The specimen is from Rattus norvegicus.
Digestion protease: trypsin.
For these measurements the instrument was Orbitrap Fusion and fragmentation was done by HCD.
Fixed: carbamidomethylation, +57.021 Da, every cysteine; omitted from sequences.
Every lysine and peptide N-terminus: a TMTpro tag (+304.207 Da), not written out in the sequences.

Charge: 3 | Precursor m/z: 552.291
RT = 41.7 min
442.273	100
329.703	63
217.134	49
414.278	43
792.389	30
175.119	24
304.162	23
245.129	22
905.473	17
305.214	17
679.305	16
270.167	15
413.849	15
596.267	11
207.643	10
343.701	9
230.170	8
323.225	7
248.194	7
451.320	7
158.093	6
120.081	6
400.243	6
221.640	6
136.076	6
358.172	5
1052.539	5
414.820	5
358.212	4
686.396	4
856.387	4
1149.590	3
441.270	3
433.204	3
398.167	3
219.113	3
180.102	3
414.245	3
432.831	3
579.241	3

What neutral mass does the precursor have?
1653.851 Da; that is (m/z − 1.00728) times 3.

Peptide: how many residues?
10 amino acid residues.

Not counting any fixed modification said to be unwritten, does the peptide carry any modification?
Yes. Reportable: oxidation on M6.

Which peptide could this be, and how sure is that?
1) HPFILM(ox)YEER (0.99)

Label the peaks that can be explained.
- immonium F, 120.081
- immonium Y, 136.076
- y1-NH3, 158.093
- y1, 175.119
- internal PF-CO, 217.134
- b1++, 221.640
- internal PF, 245.129
- b2++, 270.167
- y2, 304.162
- intact tag, 305.214
- b3++, 343.701
- internal PFI, 358.212
- b4++, 400.243
- a1, 414.278
- y3, 433.204
- b1, 442.273
- y4-NH3, 579.241
- y4, 596.267
- y5-CH4SO, 679.305
- b3, 686.396
- y6-CH4SO, 792.389
- y6, 856.387
- y7-CH4SO, 905.473
- y8-CH4SO, 1052.539
- y9-CH4SO, 1149.590